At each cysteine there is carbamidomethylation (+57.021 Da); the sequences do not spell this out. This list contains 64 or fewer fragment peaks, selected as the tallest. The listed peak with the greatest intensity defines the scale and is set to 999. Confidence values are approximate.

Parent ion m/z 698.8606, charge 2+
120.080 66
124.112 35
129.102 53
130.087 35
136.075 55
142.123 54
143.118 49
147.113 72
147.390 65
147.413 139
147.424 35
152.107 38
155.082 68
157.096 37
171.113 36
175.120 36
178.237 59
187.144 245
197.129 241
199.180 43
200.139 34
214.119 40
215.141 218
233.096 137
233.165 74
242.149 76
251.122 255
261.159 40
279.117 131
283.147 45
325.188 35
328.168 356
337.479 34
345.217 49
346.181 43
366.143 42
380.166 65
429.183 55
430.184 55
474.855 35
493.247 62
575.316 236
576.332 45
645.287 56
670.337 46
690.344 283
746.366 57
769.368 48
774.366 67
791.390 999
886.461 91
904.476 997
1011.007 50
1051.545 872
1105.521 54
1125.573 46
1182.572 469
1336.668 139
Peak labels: y1 147.113, y5 575.316, y6 690.344, y7 791.390, y8 904.476, y9 1051.545, b2 215.141, b3 346.181, b4 493.247, y1-H2O 129.102, y1-NH3 130.087, y7-NH3 774.366, y8-H2O 886.461, b2-H2O 197.129, b3-H2O 328.168, a2 187.144, TM internal 233.096, FL-CO internal 233.165, MF-CO internal 251.122, FL internal 261.159, MF internal 279.117, TMF internal 380.166, imm F 120.080
Sequences that fit:
1) LTMFLTDSNNIK (0.99)
Modifications: none; Elemental formula: C61H101N15O20S; Error: -0.1 ppm; Explained intensity: 71%; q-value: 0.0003; From protein: Lysine--tRNA ligase (LOC113493447, A0A7E5VG71); Residues: 555-566; Organism: Trichoplusia ni; Neutral mass: 1395.707 Da; Stretches of unproven order: L1-T2, S8-I11

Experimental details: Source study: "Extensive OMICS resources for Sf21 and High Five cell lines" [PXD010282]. The study's record names Spodoptera frugiperda and Trichoplusia ni. Recorded for this sample: strain: High Five; material: cells; extract: tryptic peptides, high pH reversed-phase prefractionated; method: MaxQuant Andromeda peak list, HCD FTMS. Enzyme: trypsin. The software merged each recognised isotope cluster into one peak at charge 1.